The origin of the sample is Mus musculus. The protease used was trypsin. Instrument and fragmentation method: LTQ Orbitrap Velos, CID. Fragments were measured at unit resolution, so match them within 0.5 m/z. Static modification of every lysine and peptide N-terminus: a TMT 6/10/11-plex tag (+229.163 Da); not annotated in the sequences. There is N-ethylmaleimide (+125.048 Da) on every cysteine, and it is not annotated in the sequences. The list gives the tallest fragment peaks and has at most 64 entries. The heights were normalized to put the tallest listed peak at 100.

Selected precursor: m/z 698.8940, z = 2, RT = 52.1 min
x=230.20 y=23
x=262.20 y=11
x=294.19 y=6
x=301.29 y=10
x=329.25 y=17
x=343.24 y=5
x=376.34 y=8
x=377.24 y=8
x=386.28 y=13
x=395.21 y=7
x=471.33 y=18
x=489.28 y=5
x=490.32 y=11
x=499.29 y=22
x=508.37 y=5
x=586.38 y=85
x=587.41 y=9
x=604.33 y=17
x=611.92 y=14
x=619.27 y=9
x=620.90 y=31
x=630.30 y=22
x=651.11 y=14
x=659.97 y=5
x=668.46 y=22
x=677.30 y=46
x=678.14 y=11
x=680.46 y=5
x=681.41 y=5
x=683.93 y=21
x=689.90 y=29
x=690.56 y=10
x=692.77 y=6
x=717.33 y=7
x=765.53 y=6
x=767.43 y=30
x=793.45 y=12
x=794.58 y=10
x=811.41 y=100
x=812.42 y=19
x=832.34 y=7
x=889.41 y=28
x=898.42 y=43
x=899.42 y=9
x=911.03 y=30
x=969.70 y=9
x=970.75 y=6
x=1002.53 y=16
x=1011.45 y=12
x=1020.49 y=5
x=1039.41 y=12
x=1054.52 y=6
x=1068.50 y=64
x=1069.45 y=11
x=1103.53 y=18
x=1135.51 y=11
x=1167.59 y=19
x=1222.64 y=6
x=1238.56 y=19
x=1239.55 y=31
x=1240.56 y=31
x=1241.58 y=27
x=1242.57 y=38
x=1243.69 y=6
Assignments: 301.29 [a(1)], 329.25 [b(1)], 376.34 [y(1)], 386.28 [b(2)], 471.33 [a(3)], 499.29 [b(3)], 586.38 [y(2)-18], 587.41 [y(2)-18 iso1], 604.33 [y(2)], 630.30 [b(4)], 689.90 [p-18^2], 765.53 [a(5)], 767.43 [y(3)], 793.45 [b(5)], 898.42 [y(4)], 899.42 [y(4) iso1], 1011.45 [y(5)], 1068.50 [y(6)], 1069.45 [y(6) iso1]
Sequences that fit: {"VGIMYCK": "99%"}
Molecular formula: C58[13C]8H107N11[15N]2O15S2
Monoisotopic mass: 1395.7660 Da
Mass error: +5.3 ppm
Explained intensity: 37%
Bond coverage: 6 of 6
Protein match: Signal-induced proliferation-associated 1-like protein 1 (Sipa1l1, Q8C0T5)
Location: 613-619
Taxon: Mus musculus
Residues the ladder does not order: none